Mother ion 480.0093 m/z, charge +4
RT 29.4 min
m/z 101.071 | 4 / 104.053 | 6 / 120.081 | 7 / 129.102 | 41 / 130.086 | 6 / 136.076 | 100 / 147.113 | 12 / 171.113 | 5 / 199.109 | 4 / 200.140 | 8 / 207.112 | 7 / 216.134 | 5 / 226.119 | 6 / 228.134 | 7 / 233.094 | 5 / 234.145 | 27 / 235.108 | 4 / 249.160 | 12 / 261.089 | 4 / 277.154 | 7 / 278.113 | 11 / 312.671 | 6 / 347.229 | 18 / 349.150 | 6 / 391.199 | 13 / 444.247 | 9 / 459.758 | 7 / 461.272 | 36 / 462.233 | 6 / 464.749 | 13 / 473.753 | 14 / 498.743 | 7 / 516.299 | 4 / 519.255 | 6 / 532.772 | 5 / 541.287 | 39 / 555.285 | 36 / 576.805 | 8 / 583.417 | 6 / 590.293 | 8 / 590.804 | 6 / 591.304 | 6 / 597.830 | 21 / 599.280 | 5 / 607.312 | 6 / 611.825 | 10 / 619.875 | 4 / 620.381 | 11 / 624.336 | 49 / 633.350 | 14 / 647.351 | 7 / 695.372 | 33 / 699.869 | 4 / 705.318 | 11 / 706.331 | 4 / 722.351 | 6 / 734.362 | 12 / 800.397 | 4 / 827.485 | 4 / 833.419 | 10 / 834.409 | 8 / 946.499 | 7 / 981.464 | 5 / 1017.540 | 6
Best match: KFDAGADKLYLAYNLSK
How sure: 99%
Also possible: none
PTMs: none; Molecular formula: C89H137N21O26; Monoisotopic mass: 1916.0044 Da; Precursor mass error: +1.9 ppm; Backbone bonds with an ion: 14 of 16; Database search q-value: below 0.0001; From protein: Tetratricopeptide TPR_1 repeat-containing protein (Celly_2415, F0RHG6); Position in protein: 131-147; Organism: Cellulophaga lytica; Precursor neutral mass: 1916.008 Da; Order taken from the database: K1-D3
Assignments:
m/z 101.071 | 4 <unassigned> / 104.053 | 6 <unassigned> / 120.081 | 7 <imm. F> / 129.102 | 41 <y(1)-H2O> / 130.086 | 6 <y(1)-NH3> / 136.076 | 100 <imm. Y> / 147.113 | 12 <y(1)> / 171.113 | 5 <unassigned> / 199.109 | 4 <unassigned> / 200.140 | 8 <internal NL-CO> / 207.112 | 7 <internal AY-CO> / 216.134 | 5 <y(2)-H2O> / 226.119 | 6 <unassigned> / 228.134 | 7 <internal NL> / 233.094 | 5 <unassigned> / 234.145 | 27 <y(2)> / 235.108 | 4 <internal AY> / 249.160 | 12 <internal LY-CO> / 261.089 | 4 <unassigned> / 277.154 | 7 <internal LY> / 278.113 | 11 <internal YN> / 312.671 | 6 <y(5) 2+> / 347.229 | 18 <y(3)> / 349.150 | 6 <internal AYN> / 391.199 | 13 <b(3)> / 444.247 | 9 <y(4)-NH3> / 459.758 | 7 <unassigned> / 461.272 | 36 <y(4)> / 462.233 | 6 <b(4)> / 464.749 | 13 <b(9)-H2O 2+> / 473.753 | 14 <b(9) 2+> / 498.743 | 7 <unassigned> / 516.299 | 4 <unassigned> / 519.255 | 6 <b(5)> / 532.772 | 5 <unassigned> / 541.287 | 39 <unassigned> / 555.285 | 36 <b(10) 2+> / 576.805 | 8 <unassigned> / 583.417 | 6 <unassigned> / 590.293 | 8 <b(6)> / 590.804 | 6 <unassigned> / 591.304 | 6 <unassigned> / 597.830 | 21 <unassigned> / 599.280 | 5 <unassigned> / 607.312 | 6 <y(5)-NH3> / 611.825 | 10 <b(11) 2+> / 619.875 | 4 <unassigned> / 620.381 | 11 <unassigned> / 624.336 | 49 <y(5)> / 633.350 | 14 <unassigned> / 647.351 | 7 <b(12) 2+> / 695.372 | 33 <y(6)> / 699.869 | 4 <unassigned> / 705.318 | 11 <b(7)> / 706.331 | 4 <unassigned> / 722.351 | 6 <unassigned> / 734.362 | 12 <unassigned> / 800.397 | 4 <unassigned> / 827.485 | 4 <unassigned> / 833.419 | 10 <b(8)> / 834.409 | 8 <unassigned> / 946.499 | 7 <b(9)> / 981.464 | 5 <unassigned> / 1017.540 | 6 <unassigned>

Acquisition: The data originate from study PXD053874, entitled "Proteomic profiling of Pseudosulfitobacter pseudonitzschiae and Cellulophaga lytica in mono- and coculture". The study's record names Cellulophaga lytica and Pseudosulfitobacter pseudonitzschiae. The sample: material: cells from agar colonies; medium: RMAR agar (1.2% agar). Protein cleavage by trypsin. How were the spectra acquired? On Orbitrap Exploris 480, using HCD.